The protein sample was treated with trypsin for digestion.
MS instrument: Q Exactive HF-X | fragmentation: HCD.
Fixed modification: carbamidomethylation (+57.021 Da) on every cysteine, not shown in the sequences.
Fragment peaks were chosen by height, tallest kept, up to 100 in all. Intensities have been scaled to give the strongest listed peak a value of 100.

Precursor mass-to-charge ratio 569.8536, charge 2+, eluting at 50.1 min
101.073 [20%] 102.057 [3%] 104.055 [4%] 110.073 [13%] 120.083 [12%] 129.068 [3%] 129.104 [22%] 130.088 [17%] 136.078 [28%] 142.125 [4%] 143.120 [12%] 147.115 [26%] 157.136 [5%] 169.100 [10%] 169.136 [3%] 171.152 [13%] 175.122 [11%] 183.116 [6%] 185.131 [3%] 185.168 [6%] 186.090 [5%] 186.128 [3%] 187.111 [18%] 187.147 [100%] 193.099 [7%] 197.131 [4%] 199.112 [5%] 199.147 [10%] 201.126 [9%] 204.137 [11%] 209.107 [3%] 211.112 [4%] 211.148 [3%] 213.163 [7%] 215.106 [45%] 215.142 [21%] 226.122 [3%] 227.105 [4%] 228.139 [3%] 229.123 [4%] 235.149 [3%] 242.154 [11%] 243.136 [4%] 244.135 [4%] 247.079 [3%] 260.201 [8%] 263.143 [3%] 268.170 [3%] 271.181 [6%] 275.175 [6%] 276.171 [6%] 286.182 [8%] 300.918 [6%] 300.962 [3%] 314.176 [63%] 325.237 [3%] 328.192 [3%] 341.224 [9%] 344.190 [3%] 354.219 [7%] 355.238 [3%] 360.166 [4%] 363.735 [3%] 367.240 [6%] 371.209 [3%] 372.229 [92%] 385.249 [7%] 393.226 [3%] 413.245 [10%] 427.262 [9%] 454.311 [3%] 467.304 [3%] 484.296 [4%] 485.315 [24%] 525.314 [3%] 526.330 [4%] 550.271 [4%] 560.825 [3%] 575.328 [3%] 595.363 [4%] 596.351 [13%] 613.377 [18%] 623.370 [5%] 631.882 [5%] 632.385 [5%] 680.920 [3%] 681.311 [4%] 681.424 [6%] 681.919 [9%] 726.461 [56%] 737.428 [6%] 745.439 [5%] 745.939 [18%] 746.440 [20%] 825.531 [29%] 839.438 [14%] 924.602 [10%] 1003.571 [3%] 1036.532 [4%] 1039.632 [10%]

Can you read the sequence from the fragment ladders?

Neutral mass 1137.693 Da (precursor m/z 569.8536, 2+).

y series from the C-terminal end, starting value H2O + H+ (19.018):
y1 147.115: +128.097 = K
y2 204.137: +57.022 = G
y3 275.175: +71.038 = A
y4 372.229: +97.054 = P
y5 485.315: +113.086 = L/I
y6 613.377: +128.062 = Q
y7 726.461: +113.084 = L/I
y8 825.531: +99.070 = V
y9 924.602: +99.071 = V
y10 1039.632: +115.030 = D
End of the y ladder to MH+: 99.07 = V

We read the b series from the N-terminus, starting from a proton (1.007):
b2 215.106: +214.099 = a gap that fits D + V (order open)
b3 314.176: +99.070 = V
b4 413.245: +99.069 = V
b5 526.330: +113.085 = L/I

The peptide assignment is VDVVLQLPAGK, for which the calculated mass is 1137.676 Da. The steps do not tell L from I, so the letters chosen there are not shown by the ladders.

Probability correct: 99%
Assigned peaks: Imm-Q (101.073), internal-AG (129.068), y1-H2O+ (129.104), y1-NH3+ (130.088), y1+ (147.115), internal-PA (169.100), internal-VV-CO (171.152), internal-VL-CO (185.168), y2-H2O+ (186.128), a2+ (187.111), internal-VV (199.147), y2+ (204.137), internal-LP (211.148), internal-VL (213.163), b2+ (215.106), internal-PAG (226.122), internal-LQ (242.154), y3+ (275.175), a3+ (286.182), b3+ (314.176), internal-VLQ (341.224), y4-H2O+ (354.219), internal-LQL (355.238), y7++ (363.735), y4+ (372.229), a4+ (385.249), b4+ (413.245), internal-DVVL (427.262), internal-VLQL (454.311), y5+ (485.315), b5+ (526.330), y6-NH3+ (596.351), y6+ (613.377), y7+ (726.461), y8+ (825.531), y9+ (924.602), y10+ (1039.632)